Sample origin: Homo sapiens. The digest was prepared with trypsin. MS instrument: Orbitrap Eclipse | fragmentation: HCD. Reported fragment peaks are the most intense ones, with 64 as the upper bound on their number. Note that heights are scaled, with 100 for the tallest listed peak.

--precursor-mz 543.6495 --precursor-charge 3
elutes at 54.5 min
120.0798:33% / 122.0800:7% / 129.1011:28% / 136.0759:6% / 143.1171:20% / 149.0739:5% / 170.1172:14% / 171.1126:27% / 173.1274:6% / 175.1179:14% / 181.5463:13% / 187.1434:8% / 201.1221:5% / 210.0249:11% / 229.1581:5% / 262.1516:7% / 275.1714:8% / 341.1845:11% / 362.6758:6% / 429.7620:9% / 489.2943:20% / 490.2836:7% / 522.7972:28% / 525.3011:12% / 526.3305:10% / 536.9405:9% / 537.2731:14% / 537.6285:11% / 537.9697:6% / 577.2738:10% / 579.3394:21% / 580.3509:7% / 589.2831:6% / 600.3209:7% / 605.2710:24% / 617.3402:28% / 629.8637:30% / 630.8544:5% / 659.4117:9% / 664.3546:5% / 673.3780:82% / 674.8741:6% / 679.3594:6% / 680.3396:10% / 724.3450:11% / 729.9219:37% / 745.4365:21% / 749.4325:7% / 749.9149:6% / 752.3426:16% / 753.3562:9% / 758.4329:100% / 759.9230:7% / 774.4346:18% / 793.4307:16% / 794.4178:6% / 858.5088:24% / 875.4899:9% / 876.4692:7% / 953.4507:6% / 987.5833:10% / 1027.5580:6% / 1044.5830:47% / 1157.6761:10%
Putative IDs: {"LGLSTLGELKQNLSR": "99%"}
PTMs: none
Elemental formula: C70H125N21O23
Calculated monoisotopic mass: 1627.9257 Da
Cleavages seen: 11 of 14
From protein: Tumor protein D54 (TPD52L2, O43399)
Position in protein: 81-95
Marked peaks:
a(2): 143.1171
b(2): 171.1126
y(1): 175.1179
y(2): 262.1516
y(7)^2: 429.7620
y(9)^2: 522.7972
p-NH3^3: 537.9697
y(10)^2: 579.3394
y(5)-NH3: 600.3209
y(5): 617.3402
y(11)^2: 629.8637
y(12)^2: 673.3780
y(13)^2: 729.9219
y(6): 745.4365
y(14)-H2O^2: 749.4325
y(14)-NH3^2: 749.9149
y(14)^2: 758.4329
y(9)-NH3: 1027.5580
y(9): 1044.5830
y(10): 1157.6761